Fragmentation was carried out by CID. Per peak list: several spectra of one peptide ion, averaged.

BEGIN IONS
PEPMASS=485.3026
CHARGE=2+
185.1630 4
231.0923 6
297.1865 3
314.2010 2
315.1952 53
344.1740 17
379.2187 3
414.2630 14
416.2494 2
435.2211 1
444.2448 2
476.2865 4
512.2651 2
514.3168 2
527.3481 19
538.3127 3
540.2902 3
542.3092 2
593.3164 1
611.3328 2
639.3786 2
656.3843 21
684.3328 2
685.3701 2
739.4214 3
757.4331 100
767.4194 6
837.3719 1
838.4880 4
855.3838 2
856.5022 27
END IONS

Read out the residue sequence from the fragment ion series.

Precursor (2+) at m/z 485.3026: neutral mass 968.591 Da.

Series: y; read from: C-terminus; start: water plus a proton (19.018):
y(n) 315.1952: +296.1774 = a stretch that the mass alone does not identify
y(n) 414.2630: +99.0678 = V
y(n) 527.3481: +113.0851 = L/I
y(n) 656.3843: +129.0362 = E
y(n) 757.4331: +101.0488 = T
y(n) 856.5022: +99.0691 = V
From the final y ion to the full peptide (MH+): 113.10 = L/I

Partial sequence: LVTELV<gap 296.1774>. L = Leu or Ile.

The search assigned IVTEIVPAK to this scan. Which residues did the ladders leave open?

- PAK: calculated 296.185, observed 296.1774
Peptide mass: 968.591 Da (calculated).

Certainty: 99%
Ion assignments: a2 185.1630, int. TE 231.0923, y3-H2O 297.1865, b3 314.2010, y3 315.1952, int. TEI 344.1740, y7^2 379.2187, y4 414.2630, parent-H2O^2 476.2865, y5 527.3481, b5-H2O 538.3127, y6 656.3843, y7-H2O 739.4214, y7 757.4331, y8-H2O 838.4880, y8 856.5022